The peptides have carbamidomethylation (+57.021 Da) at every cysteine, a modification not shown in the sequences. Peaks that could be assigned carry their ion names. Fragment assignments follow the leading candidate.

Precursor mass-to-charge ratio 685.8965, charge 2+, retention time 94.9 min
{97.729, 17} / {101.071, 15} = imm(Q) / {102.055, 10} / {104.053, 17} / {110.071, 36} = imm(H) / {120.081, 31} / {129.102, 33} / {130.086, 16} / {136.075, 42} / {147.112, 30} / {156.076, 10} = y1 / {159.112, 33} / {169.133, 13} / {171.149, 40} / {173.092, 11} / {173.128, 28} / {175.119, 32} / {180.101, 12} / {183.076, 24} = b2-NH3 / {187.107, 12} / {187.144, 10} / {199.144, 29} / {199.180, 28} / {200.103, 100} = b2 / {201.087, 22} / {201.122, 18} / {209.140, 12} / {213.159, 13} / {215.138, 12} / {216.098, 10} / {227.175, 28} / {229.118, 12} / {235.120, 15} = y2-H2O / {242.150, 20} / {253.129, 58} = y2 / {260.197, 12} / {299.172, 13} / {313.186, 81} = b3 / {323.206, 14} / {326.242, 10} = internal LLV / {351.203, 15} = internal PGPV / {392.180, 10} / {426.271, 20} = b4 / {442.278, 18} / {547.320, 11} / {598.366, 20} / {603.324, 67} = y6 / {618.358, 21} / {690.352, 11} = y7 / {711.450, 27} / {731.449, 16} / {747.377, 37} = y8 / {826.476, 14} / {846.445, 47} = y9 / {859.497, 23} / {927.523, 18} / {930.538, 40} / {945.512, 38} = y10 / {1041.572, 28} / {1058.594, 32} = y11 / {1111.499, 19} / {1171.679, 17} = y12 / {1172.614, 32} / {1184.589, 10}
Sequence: AQLLVVGSPGPVPH, 99%
PTMs: none; Formula: C63H103N17O17; Calculated mass: 1369.7718 Da; Mass error: +4.9 ppm; Explained intensity: 40%; Backbone bonds with an ion: 9 of 13; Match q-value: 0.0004; Source protein: Neural cell adhesion molecule L1 (L1cam, P11627); Position in protein: 603-616; Species: Mus musculus; Measured neutral mass: 1369.778 Da; Termini: one end was not made by the enzyme; Residues the ladder does not order: A1-Q2, P9-V12

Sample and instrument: The sample is from Mus musculus. Whole brain lysed in RIPA, reduced, alkylated, chloroform/methanol precipitated, LysC/trypsin digested, C18 desalted; nanoLC (nanoACQUITY C18, 180 min gradient) on Q Exactive Plus, data-dependent top-20 HCD, label-free quantification. Enzyme used for proteolysis: trypsin. Run on Q Exactive Plus, fragmented with HCD.